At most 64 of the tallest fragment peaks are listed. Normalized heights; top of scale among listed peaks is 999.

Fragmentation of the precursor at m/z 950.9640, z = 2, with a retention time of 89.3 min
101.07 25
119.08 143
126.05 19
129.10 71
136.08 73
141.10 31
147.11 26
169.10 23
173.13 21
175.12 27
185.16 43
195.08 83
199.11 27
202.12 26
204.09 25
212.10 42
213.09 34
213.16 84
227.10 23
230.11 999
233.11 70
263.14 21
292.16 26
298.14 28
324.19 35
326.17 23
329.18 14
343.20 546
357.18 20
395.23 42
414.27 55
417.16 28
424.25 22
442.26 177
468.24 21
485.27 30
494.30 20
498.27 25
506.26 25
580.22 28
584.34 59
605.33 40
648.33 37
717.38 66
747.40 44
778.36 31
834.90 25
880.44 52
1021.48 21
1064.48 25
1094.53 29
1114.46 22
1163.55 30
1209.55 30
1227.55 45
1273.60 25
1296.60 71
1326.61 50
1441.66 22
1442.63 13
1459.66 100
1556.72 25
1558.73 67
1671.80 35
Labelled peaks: 233.11: y(2) +VD, 717.38: y(6), 880.44: y(7) +Y, 1094.53: y(9) +DV, 1209.55: y(10) +D, 1296.60: y(11) +S, 1459.66: y(12) +Y, 1558.73: y(13) +V, 1671.80: y(14) +I, 230.11: b(2) +TQ, 343.20: b(3) +I, 442.26: b(4) +V, 605.33: b(5) +Y, 1021.48: b(9), 778.36: b(13)++, 834.90: b(14)++ +L, 1442.63: y(12)-NH3, 212.10: b(2)-H2O, 213.09: b(2)-NH3, 326.17: b(3)-NH3, 424.25: b(4)-H2O, 202.12: a(2), 414.27: a(4), 185.16: internal IV-CO, 213.16: internal IV, 263.14: internal VY, 292.16: internal YK, 357.18: internal ENL, 417.16: internal SDDV, 485.27: internal KENL, 506.26: internal DVYK, 101.07: immonium Q, 136.08: immonium Y
Suggested sequence: TQIVYSDDVYKENLVD
Certainty: 0.99
Mods: none; Formula: C84H129N19O31; Calculated monoisotopic mass: 1899.9102 Da; Precursor error: +1.7 ppm; Explained intensity: 73%; Protein match: Negative elongation factor E (NELFE, P18615); Residues: 363-378; Organism: Homo sapiens; Residues whose order the peaks leave open: T1-Q2, D8-V9, K11-N13, V15-D16

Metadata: The sample originates from Homo sapiens. The sample: method: strong cation exchange fractionation; extract: strong cation exchange peptide fraction; fraction: SCX fraction 3. MS2 fragmentation method: HCD.